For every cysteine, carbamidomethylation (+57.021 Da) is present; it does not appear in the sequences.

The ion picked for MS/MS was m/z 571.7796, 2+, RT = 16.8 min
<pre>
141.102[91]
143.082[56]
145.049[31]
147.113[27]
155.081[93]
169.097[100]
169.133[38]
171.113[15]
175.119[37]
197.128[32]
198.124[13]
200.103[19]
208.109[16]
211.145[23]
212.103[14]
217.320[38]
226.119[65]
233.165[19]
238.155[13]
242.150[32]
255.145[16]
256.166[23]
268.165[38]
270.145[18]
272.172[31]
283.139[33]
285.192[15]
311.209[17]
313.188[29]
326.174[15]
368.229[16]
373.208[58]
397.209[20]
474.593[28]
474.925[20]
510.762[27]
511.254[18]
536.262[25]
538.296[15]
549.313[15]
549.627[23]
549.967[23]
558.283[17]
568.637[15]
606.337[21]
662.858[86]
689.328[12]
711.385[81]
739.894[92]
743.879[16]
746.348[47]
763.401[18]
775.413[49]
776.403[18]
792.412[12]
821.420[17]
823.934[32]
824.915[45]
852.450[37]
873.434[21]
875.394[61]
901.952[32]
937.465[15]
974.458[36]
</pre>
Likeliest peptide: APVEGMGQPEK (confidence 0.99)
Mods: none
Calculated monoisotopic mass: 1141.5438 Da
Intensity explained: 27%
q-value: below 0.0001
Protein: SPRY domain-containing protein 4 (SPRYD4, A0AAA9TJJ2)
Organism: Bos taurus
Order not fixed by the main ion series: G7-Q8, P9-E10
Labelled peaks: 147.11 y1, 373.21 y3, 558.28 y5, 689.33 y6, 746.35 y7, 875.39 y8, 974.46 y9, 536.26 y10^2, 169.10 b2, 268.17 b3, 397.21 b4, 141.10 a2, 283.14 int(GQP)

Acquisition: Taxonomy: Bos taurus. Sample details: material: anterior pituitary; time: 21 weeks of age. Proteins were digested with trypsin. Run on Q Exactive HF, fragmented with HCD.